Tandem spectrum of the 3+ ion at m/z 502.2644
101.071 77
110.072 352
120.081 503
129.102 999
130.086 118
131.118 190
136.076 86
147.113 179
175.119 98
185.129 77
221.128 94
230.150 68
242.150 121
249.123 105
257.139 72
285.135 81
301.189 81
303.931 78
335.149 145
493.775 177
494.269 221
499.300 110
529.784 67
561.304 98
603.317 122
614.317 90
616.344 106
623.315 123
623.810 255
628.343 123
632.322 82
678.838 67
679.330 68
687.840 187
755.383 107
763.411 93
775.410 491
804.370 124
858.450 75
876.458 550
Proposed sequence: LQQEDKFQNNLK 90%
PTMs: none
Calculated monoisotopic mass: 1503.7682 Da
Mass error: +2.1 ppm
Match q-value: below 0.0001
From protein: Nucleotide exchange factor SIL1 (Sil1, Q9EPK6)
Location: 104-115
Identified fragments: 101.071: immonium Q, 120.081: immonium F, 129.102: y_1-H2O, 130.086: y_1-NH3, 147.113: y_1, 242.150: b_2, 616.344: y_5, 623.315: y_10-H2O²⁺, 623.810: y_10-NH3²⁺, 632.322: y_10²⁺, 687.840: y_11-NH3²⁺, 763.411: y_6
Likely co-fragmented peptide: KTFEINPR (2+), giving 175.119: y_1, 230.150: b_2, 499.300: y_4, 628.343: y_5, 775.410: y_6, 876.458: y_7

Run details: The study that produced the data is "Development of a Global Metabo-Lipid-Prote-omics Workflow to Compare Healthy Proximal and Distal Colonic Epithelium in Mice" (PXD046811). The specimen is from Mus musculus. MTBE/MeOH/NH4Cl extraction; protein pellet lysed in urea, reduced, alkylated, trypsin digested, C18 desalted; nanoLC Q Exactive HF-X, DDA, positive mode. Experimental condition: genotype: wild type; health: healthy. The proteins had been digested by trypsin. Peptides were fragmented with HCD and the spectra were recorded on Q Exactive HF-X.